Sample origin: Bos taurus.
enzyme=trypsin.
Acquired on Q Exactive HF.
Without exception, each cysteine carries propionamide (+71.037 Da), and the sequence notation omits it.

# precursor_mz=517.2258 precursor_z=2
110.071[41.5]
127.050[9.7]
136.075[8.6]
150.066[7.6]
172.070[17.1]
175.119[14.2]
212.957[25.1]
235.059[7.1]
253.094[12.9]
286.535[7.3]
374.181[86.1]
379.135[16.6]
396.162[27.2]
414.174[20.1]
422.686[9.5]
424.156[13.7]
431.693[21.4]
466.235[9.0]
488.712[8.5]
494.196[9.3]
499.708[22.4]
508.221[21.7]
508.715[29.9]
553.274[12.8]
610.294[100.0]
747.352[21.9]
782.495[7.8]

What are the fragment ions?
175.119 = y1 +R | 466.235 = y3 +QY | 553.274 = y4 +S | 610.294 = y5 +G | 747.352 = y6 +H | 374.181 = y6^2 | 431.693 = y7^2 +D | 488.712 = y8^2 +N | 172.070 = b2 +GN | 424.156 = b4 +DH | 422.686 = y7-H2O^2 | 396.162 = a4 | 508.221 = parent-H2O^2 | 508.715 = parent-NH3^2 | 253.094 = internal DH | 110.071 = imm. H | 136.075 = imm. Y

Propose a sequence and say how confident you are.
  GNDHGSQYR | 0.99

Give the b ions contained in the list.
b2 and b4.

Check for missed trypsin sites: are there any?
There are none.

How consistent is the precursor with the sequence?
The m/z should be 517.2259 in theory, so the error is -0.3 ppm.